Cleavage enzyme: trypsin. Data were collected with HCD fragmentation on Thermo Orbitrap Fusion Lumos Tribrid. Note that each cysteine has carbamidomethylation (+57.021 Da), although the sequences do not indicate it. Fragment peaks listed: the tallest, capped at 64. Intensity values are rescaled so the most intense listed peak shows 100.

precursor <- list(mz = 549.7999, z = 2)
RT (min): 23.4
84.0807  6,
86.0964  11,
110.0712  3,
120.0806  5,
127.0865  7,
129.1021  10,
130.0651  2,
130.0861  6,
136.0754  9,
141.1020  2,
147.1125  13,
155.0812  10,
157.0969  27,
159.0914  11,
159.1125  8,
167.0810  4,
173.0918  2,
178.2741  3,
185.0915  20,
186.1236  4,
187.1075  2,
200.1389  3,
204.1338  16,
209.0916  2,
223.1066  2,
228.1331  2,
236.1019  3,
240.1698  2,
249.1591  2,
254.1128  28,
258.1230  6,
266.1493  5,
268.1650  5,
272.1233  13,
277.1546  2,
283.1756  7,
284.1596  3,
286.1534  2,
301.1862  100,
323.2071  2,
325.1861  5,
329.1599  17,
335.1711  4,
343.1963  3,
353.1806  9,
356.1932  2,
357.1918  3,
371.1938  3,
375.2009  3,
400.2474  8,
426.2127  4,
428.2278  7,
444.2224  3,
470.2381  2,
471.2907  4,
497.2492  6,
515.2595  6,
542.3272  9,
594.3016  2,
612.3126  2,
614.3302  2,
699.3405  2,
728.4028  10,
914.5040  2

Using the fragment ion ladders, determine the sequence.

A neutral mass of 1097.585 Da follows from the precursor at m/z 549.7999 with charge 2+.

y ladder, starting at 19.018 for water plus a proton, read from the C-terminus:
y1 147.1125: +128.0947 = K
y2 204.1338: +57.0213 = G
y3 301.1862: +97.0524 = P
y5 471.2907: +170.1045 = a gap that could be A + V, or G + L/I
y6 542.3272: +71.0365 = A
y7 728.4028: +186.0756 = W
y9 914.5040: +186.1012 = a gap that could be S + V
Remaining mass between the last y ion and MH+: 184.09 = a gap that could be P + S

Reading the b ions from the N-terminus, with a proton (1.007) as the start:
b2 185.0915: +184.0842 = a gap that could be P + S
b3 272.1233: +87.0318 = S
b4 371.1938: +99.0705 = V
b 699.3405: +328.1467 = a gap, not read here

The complement of y 471.2907 lies 71.03 from b 699.3405: A
The complement of y 301.1862 lies 99.07 from b 699.3405: V

These steps get as far as [184.0842 Da]SVWAAVPGK, leaving the gaps open.

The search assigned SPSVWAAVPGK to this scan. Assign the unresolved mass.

184.0842: SP, 184.085 by calculation
Whole peptide: calculated 1097.587 Da, measured 1097.585.

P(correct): 99%
What each peak is: 301.19 is y3, 254.11 is b3-H2O, 157.10 is a2, 185.09 is b2, 329.16 is internal WAA, 204.13 is y2, 272.12 is b3, 147.11 is y1, 159.09 is W immonium, 728.40 is y7, 155.08 is internal PG, 129.10 is y1-H2O, 542.33 is y6, 353.18 is b4-H2O, 127.09 is internal PG-CO, 428.23 is internal VWAA, 283.18 is y3-H2O, 84.08 is K-NH3 immonium, 258.12 is internal WA, 130.09 is y1-NH3, 268.17 is internal AVP, 325.19 is internal AVPG, 471.29 is y5, 186.12 is y2-H2O, 167.08 is b2-H2O, 357.19 is internal VWA, 343.20 is a4, 444.22 is internal SVWA, 284.16 is y3-NH3, 371.19 is b4, 286.15 is internal VW, 699.34 is b7, 470.24 is internal PSVW, 612.31 is internal PSVWAA, 914.50 is y9, 187.11 is y2-NH3, 356.19 is y7-NH3^2